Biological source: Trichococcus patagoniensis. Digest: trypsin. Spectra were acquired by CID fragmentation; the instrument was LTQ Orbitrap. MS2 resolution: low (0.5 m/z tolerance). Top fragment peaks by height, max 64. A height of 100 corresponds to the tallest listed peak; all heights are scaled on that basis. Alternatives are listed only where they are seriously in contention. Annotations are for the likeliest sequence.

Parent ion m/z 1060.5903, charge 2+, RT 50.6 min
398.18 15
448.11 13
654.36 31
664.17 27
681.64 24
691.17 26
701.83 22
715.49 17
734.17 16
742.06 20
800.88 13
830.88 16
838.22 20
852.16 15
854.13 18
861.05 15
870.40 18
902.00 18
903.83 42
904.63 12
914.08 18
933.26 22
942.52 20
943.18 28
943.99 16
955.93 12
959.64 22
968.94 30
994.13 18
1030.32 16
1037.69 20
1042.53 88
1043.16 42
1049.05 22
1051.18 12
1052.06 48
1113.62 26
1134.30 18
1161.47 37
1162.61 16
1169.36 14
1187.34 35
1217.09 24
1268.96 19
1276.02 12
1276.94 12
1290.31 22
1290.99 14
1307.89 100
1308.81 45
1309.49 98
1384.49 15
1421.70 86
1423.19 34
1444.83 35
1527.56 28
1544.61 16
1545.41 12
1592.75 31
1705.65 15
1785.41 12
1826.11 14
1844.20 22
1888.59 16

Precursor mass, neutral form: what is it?
The calculation (m/z − 1.00728) × 2 returns 2119.166 Da.

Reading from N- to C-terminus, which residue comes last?
K, that is, lysine.

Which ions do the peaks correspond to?
y4 = 448.11, y6 +DK = 691.17, y8 +EI = 933.26, y10 +ID = 1161.47, y12 +IF = 1421.70, y15 +NGI = 1705.65, y16++ +T = 903.83, y17++ +E = 968.94, b11 = 1187.34, b14 +EID = 1544.61, b9-NH3 = 942.52, b14-NH3 = 1527.56, b9 or y17-H2O++ = 959.64, y10 iso1 = 1162.61

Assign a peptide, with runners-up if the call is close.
{"LAETNGIIFIDEIDKITSK": 0.99}

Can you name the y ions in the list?
y4, y6, y8, y10, y12, y15, y16 and y17.

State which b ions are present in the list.
b11 and b14.